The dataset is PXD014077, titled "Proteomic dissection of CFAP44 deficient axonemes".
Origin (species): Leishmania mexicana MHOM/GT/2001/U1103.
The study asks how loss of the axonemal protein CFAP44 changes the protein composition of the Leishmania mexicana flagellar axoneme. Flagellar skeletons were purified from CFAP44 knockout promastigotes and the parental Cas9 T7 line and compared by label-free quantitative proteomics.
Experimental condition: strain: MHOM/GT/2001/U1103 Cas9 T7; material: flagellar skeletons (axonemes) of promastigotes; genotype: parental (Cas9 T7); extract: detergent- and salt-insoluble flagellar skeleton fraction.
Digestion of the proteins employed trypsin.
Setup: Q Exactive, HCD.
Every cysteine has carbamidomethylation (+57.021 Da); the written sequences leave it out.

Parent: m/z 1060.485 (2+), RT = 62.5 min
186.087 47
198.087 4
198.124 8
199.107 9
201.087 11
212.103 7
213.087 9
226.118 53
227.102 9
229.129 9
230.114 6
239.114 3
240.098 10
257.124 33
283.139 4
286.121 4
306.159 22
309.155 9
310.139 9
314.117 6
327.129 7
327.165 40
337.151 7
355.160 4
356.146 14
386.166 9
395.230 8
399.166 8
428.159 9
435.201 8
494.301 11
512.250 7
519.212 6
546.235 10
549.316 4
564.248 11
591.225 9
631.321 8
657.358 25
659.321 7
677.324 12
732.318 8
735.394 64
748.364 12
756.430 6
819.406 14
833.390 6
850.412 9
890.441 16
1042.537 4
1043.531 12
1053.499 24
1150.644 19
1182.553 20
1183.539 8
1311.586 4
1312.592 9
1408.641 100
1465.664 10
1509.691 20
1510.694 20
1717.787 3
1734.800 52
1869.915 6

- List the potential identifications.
  NAAEPQTPEEYAAAIEEMR (0.99)

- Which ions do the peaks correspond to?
  y12: 1408.64
int(PQ): 226.12
y15: 1734.80
b2: 186.09
int(PQT): 327.17
b3: 257.12
y9: 1053.50
y2: 306.16
y13 13C: 1510.69
y10: 1182.55
y13: 1509.69
y8: 890.44
y7: 819.41
int(PEE): 356.15
y5: 677.32
y6: 748.36
int(AE): 201.09
y4: 564.25
b3-NH3: 240.10
y4-H2O: 546.24
int(PQT-H2O): 309.16
a3: 229.13
int(EP): 227.10
b4: 386.17
int(TP): 199.11
int(PQ-CO): 198.12
y3: 435.20
int(EPQ-H2O): 337.15
int(QT-H2O): 212.10
y5-H2O: 659.32
int(QT): 230.11
int(PEEY): 519.21
int(EPQ): 355.16
y11: 1311.59
b3-H2O: 239.11
y15-NH3: 1717.79

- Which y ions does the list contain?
  y2, y3, y4, y5, y6, y7, y8, y9, y10, y11, y12, y13 and y15.

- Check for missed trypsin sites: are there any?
  Missed sites: 0.

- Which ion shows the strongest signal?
  The ion at m/z 1408.641 is y12, corresponding to the last 12 residues (PEEYAAAIEEMR), charge 1+.

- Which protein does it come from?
  Uncharacterized protein (LMXM_22_0730, E9AVQ7), residues 104 to 122.